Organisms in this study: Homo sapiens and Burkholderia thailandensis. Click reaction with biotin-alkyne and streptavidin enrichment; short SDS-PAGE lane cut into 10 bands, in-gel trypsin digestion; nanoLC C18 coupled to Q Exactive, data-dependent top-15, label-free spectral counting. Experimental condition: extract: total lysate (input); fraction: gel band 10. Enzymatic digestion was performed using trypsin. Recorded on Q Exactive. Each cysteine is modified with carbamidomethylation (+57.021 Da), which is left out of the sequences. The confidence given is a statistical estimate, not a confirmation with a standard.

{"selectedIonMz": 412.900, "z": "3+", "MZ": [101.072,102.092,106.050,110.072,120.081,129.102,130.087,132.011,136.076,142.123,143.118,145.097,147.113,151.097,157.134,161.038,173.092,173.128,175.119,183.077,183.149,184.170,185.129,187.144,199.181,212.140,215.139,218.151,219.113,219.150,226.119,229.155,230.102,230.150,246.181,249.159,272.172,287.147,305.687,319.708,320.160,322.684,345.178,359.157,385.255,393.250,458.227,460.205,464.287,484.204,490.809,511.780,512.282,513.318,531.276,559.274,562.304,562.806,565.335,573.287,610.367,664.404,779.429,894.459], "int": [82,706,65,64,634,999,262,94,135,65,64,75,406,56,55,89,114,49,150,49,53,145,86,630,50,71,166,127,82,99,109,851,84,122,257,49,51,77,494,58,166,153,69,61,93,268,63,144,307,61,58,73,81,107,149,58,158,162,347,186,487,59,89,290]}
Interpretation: ITKDDVTAFVK
Probability: 0.99
Intensity explained: 63%
Protein: Acetyltransferase component of pyruvate dehydrogenase complex (aceF, A0AAW9CXI1)
Protein positions: 277-287
Measured neutral mass: 1235.678 Da
Order not shown by the fragments: none
Peak labels:
120.081 → imm. F
129.102 → y1-H2O
130.087 → y1-NH3
145.097 → TA-CO internal
147.113 → y1
173.092 → TA internal
187.144 → a2
212.140 → TK-H2O internal
215.139 → b2
219.113 → AF internal
229.155 → y2-NH3
230.150 → TK internal
246.181 → y2
287.147 → b5++
320.160 → TAF internal
345.178 → TKD internal
359.157 → KDD internal
393.250 → y3
458.227 → KDDV internal
460.205 → TKDD internal
464.287 → y4
511.780 → y9++
512.282 → y9++ isotope
562.304 → y10++
562.806 → y10++ isotope
565.335 → y5
573.287 → b5
664.404 → y6
779.429 → y7
894.459 → y8